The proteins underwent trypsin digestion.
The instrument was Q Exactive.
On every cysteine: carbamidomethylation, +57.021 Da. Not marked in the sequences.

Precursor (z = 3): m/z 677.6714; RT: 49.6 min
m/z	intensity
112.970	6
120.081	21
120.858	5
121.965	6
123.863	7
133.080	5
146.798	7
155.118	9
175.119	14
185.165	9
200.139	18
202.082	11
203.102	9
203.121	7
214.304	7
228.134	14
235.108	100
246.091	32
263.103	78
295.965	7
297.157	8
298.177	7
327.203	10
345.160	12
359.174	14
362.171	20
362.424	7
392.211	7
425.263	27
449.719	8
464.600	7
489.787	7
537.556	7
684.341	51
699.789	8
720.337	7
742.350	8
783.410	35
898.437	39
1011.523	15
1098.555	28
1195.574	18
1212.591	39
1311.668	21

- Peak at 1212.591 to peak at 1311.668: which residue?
  Gap 99.077: valine (V), residue mass 99.068.

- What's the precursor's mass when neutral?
  Multiplying (m/z − 1.00728) by 3 gives a neutral mass of 2029.992 Da.

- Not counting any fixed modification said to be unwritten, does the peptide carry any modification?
  None.

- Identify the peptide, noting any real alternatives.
  DFVMNLVNSLDVGSDHIR
Posterior probability: 0.99

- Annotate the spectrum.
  [(235.108, "a2"), (263.103, "b2"), (684.341, "y6"), (1212.591, "y11"), (898.437, "y8"), (783.410, "y7"), (246.091, "internal-MN"), (1098.555, "y10"), (425.263, "y3"), (1311.668, "y12"), (120.081, "immonium F"), (362.171, "b3"), (1195.574, "y11-NH3"), (200.139, "internal-NL-CO"), (1011.523, "y9"), (359.174, "internal-MNL"), (228.134, "internal-NL"), (175.119, "y1"), (345.160, "internal-VMN"), (202.082, "internal-NS"), (327.203, "internal-NLV"), (449.719, "y8 2+"), (720.337, "b6"), (392.211, "y7 2+")]